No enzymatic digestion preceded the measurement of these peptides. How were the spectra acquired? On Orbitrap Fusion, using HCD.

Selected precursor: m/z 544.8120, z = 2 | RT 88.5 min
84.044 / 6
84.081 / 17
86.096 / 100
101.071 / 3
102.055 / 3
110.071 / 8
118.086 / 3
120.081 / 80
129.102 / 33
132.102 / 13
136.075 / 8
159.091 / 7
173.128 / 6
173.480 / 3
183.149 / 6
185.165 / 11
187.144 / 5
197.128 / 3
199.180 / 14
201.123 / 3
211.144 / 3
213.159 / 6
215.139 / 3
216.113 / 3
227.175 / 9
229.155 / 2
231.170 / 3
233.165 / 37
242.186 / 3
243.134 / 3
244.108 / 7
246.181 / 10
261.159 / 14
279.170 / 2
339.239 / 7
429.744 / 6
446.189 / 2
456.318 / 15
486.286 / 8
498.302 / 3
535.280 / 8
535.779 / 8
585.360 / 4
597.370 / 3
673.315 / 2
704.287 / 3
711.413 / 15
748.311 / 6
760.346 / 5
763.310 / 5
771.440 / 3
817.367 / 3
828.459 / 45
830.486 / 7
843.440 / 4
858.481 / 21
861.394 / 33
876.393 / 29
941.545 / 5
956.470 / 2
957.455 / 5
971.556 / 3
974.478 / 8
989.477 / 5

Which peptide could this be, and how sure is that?
#1 FLGWEPLKV (0.99)

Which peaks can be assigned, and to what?
m/z 118.086: y1 +V
m/z 246.181: y2 +K
m/z 456.318: y4 +PL
m/z 585.360: y5 +E
m/z 771.440: y6 +W
m/z 828.459: y7 +G
m/z 941.545: y8 +L
m/z 261.159: b2 +FL
m/z 843.440: b7
m/z 229.155: y2-NH3
m/z 233.165: a2
m/z 183.149: internal-PL-CO
m/z 211.144: internal-PL
m/z 216.113: internal-GW-CO
m/z 242.186: internal-LK
m/z 244.108: internal-GW
m/z 339.239: internal-PLK
m/z 84.044: immonium E-H2O
m/z 84.081: immonium K-NH3
m/z 86.096: immonium L/I
m/z 102.055: immonium E
m/z 120.081: immonium F
m/z 159.091: immonium W

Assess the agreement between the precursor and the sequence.
Theoretical m/z = 544.8106, thus error = +2.6 ppm.

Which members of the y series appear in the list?
y1, y2, y4, y5, y6, y7 and y8.

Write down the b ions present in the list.
b2 and b7.

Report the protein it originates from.
Polycystin-1 (PKD1, P98161), residues 3600 to 3608.